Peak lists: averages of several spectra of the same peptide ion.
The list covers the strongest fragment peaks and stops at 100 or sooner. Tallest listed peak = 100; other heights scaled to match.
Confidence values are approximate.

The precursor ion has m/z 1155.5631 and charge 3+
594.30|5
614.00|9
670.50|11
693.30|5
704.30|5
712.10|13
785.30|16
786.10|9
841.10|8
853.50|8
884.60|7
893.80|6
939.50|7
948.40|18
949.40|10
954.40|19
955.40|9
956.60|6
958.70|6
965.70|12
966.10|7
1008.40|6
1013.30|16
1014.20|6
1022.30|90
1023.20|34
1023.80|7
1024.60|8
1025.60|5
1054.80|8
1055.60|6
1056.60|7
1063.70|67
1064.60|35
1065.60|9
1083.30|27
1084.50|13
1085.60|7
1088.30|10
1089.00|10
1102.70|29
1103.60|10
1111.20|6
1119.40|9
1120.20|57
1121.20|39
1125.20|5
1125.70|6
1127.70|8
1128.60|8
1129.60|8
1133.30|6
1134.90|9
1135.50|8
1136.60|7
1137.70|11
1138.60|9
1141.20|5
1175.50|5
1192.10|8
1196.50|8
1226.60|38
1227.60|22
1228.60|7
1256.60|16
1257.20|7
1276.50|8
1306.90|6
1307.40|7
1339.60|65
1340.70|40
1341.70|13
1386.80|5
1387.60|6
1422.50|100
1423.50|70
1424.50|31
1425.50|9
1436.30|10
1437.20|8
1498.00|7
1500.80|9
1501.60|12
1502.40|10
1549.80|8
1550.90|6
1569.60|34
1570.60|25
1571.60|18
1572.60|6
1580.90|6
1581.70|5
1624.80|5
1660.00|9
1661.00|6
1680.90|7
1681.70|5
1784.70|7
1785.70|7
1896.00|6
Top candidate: SDLRPGSTIEAVLPIMSQFPEIETC(+57.02)VEC(+57.02)SAK, 99%
Modifications: carbamidomethylation on C25 and carbamidomethylation on C28
Formula: C148H242N38O51S3
Matched intensity: 59%
Source protein: Mitochondrial Rho GTPase 2 (Rhot2, Q7TSA0)
Taxon: Rattus norvegicus
Order taken from the database: S1-D2, L3-V12, P14-I15, S17-Q18, P20-E21, T24-C25, S29-A30
Annotation: 594.30 (y5) | 693.30 (y6) | 954.40 (y8) | 1083.30 (y9) | 1196.50 (y10) | 1422.50 (y12) | 1569.60 (y13) | 785.30 (y13++) | 1784.70 (y15) | 1063.70 (y18++) | 1120.20 (y19++) | 1088.30 (y29+++) | 1226.60 (b12) | 614.00 (b12++) | 1339.60 (b13) | 670.50 (b13++) | 1549.80 (b15) | 1680.90 (b16) | 841.10 (b16++) | 1896.00 (b18) | 948.40 (b18++) | 1022.30 (b19++) | 1134.90 (b21++) | 1256.60 (b23++) | 1386.80 (b25++) | 1436.30 (b26++) | 1500.80 (b27++) | 1580.90 (b28++) | 1660.00 (b30++) | 1307.40 (y11-H2O) | 939.50 (b18-H2O++) | 955.40 (y8 isotope) | 1084.50 (y9 isotope) | 1227.60 (b12 isotope) | 1340.70 (b13 isotope) | 1423.50 (y12 isotope) | 1550.90 (b15 isotope) | 1570.60 (y13 isotope) | 1785.70 (y15 isotope)

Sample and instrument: Origin (species): Rattus norvegicus. Precursor fragmentation: CID. Fragment masses are of low resolution, good to about 0.5 m/z.